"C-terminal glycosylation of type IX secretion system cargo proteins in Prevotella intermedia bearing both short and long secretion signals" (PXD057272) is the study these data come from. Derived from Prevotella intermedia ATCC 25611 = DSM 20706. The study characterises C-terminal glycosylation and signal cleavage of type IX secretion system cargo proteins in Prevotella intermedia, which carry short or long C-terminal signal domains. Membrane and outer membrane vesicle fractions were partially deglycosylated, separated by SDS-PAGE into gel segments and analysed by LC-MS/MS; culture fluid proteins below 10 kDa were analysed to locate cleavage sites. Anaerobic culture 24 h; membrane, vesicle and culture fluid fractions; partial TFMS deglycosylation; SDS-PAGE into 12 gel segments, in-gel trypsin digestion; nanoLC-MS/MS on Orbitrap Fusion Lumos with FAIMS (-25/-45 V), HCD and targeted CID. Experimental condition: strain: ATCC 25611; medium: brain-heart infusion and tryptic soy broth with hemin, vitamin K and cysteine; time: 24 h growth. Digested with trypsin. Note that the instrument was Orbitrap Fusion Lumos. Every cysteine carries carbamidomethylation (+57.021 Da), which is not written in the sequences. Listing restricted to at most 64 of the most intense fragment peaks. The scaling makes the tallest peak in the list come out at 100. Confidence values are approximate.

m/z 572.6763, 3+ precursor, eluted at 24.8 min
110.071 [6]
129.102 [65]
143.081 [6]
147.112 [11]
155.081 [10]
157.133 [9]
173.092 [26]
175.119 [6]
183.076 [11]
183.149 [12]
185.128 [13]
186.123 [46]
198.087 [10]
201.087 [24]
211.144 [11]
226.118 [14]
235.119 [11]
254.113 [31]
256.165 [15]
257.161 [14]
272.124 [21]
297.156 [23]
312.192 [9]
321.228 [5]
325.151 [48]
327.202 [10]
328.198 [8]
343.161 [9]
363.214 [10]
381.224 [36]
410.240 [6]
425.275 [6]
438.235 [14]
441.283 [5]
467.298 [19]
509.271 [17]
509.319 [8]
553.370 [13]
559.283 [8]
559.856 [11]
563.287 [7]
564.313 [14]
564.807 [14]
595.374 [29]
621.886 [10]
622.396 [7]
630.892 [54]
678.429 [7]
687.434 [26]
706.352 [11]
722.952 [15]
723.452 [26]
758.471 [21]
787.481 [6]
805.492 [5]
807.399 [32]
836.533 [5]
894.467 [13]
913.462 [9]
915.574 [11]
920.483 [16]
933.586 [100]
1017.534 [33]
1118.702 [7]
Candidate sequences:
  EAAALAAGKPLTLKPHK | 99%
Molecular formula: C78H134N22O21; Mass error: -1.3 ppm; Share of listed intensity explained: 77%; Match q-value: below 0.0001; Measured neutral mass: 1715.007 Da
Assigned peaks:
110.071	immonium H
129.102	y1-H2O
143.081	internal AA
147.112	y1
157.133	internal AL-CO
173.092	a2
183.076	b2-H2O
183.149	internal PL-CO
185.128	internal AL
186.123	internal GK
201.087	b2
211.144	internal PL
235.119	internal PH
254.113	b3-H2O
256.165	internal AAL
257.161	internal AGK
272.124	b3
312.192	internal PLT
325.151	b4-H2O
327.202	internal AAAL
328.198	internal AAGK
343.161	b4
363.214	y3-H2O
381.224	y3
425.275	internal PLTL
438.235	b5-H2O
467.298	y8 2+
509.271	b6-H2O
509.319	y4
553.370	internal PLTLK
559.856	y10 2+
595.374	y11 2+
621.886	y12-H2O 2+
630.892	y12 2+
678.429	y13-H2O 2+
687.434	y13 2+
722.952	y14 2+
723.452	y6
758.471	y15 2+
836.533	y7
915.574	y8-H2O
933.586	y8
1118.702	y10